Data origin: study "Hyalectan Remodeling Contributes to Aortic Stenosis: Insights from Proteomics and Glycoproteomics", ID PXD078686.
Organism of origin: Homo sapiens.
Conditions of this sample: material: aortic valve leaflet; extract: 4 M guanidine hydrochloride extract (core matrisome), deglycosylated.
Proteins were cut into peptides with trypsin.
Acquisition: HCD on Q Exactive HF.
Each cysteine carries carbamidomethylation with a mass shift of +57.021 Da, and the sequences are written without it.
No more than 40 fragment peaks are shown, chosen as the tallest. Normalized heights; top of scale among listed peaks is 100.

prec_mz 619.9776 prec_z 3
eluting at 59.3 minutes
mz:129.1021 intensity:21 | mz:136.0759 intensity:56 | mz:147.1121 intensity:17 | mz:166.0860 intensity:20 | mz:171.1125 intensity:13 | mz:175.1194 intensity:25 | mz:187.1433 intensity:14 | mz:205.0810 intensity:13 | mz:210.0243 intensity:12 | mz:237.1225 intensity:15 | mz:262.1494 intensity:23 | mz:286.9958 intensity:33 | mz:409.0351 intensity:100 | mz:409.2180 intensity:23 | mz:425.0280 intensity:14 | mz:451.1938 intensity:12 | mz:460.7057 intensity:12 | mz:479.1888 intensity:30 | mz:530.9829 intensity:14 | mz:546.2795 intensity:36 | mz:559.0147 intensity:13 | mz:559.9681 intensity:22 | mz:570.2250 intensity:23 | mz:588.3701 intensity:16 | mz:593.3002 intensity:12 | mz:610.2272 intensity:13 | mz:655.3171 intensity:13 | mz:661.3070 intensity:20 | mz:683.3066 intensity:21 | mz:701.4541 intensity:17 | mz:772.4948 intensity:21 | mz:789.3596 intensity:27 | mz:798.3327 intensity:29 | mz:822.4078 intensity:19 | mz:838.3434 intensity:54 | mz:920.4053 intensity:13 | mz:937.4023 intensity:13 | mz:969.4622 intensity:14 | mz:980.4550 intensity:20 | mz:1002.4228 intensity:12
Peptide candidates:
* GN[-17.0265]RGDSIDQCALIQSIK	0.35
Assignments: 129.1021 y(1)-H2O+, 147.1121 y(1)+, 570.2250 b(6)+, 588.3701 y(5)+, 655.3171 a(7)+, 683.3066 b(7)+, 701.4541 y(6)+, 772.4948 y(7)+, 798.3327 b(8)+